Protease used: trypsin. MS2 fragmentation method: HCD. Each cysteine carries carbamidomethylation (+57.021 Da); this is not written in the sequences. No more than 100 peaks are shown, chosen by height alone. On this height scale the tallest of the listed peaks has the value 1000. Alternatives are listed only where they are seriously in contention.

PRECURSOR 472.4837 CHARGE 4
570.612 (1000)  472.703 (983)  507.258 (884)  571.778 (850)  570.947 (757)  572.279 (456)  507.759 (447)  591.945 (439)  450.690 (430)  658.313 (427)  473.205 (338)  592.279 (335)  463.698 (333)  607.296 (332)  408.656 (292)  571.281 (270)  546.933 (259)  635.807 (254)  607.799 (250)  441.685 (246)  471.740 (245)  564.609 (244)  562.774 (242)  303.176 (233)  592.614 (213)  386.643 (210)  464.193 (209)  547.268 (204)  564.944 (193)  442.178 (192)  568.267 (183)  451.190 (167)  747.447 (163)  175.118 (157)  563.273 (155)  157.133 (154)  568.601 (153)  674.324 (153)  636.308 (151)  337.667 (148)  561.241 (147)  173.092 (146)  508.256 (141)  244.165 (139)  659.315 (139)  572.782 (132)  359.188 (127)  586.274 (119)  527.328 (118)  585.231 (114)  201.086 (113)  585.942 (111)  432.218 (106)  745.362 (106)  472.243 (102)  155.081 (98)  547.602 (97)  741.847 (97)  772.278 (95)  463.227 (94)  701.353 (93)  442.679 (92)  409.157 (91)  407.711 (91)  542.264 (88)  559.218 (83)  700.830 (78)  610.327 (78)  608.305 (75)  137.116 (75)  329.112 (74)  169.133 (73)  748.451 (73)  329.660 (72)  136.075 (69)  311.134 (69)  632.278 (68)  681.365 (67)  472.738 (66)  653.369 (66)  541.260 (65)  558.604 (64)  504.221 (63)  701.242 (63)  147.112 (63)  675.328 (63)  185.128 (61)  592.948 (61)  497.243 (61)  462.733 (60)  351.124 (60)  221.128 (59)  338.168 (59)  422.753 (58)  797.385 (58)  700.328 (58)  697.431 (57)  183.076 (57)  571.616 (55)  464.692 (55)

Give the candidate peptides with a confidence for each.
LARM(+15.99)EGAEAQRPEEAGR, almost certain

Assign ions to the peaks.
- a2, 157.133
- internal AE-CO, 173.092
- y1, 175.118
- internal AE-H2O, 183.076
- b2, 185.128
- internal AE, 201.086
- y3, 303.176
- y6^2+, 329.660
- b6^2+, 337.667
- b6^2+ isotope, 338.168
- y7^2+, 407.711
- y4, 432.218
- y8-H2O^2+, 462.733
- y8-NH3^2+, 463.227
- internal ARM(+15.99)E, 504.221
- y9^2+, 507.258
- y9^2+ isotope, 507.759
- y9^2+ 2nd isotope, 508.256
- y10-H2O^2+, 562.774
- y10-H2O^2+ isotope, 563.273
- y15^3+, 568.267
- y15^3+ isotope, 568.601
- y10^2+, 571.778
- y10^2+ isotope, 572.279
- y10^2+ 2nd isotope, 572.782
- y16^3+, 591.945
- y16^3+ isotope, 592.279
- y16^3+ 2nd isotope, 592.614
- y16^3+ 3rd isotope, 592.948
- y11^2+, 607.296
- y11^2+ isotope, 607.799
- y11^2+ 2nd isotope, 608.305
- b6-CH4SO, 610.327
- y12^2+, 635.807
- y12^2+ isotope, 636.308
- y6, 658.313
- y6 isotope, 659.315
- b6, 674.324
- b6 isotope, 675.328
- b7-CH4SO, 681.365
- y13^2+, 700.328
- y13^2+ isotope, 700.830
- b7, 745.362
- y7-NH3, 797.385

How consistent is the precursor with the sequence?
Against the calculated m/z of 472.4839, the error is -0.4 ppm.

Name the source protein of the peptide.
Pentraxin-related protein PTX3 (PTX3, P26022), residues 131 to 147.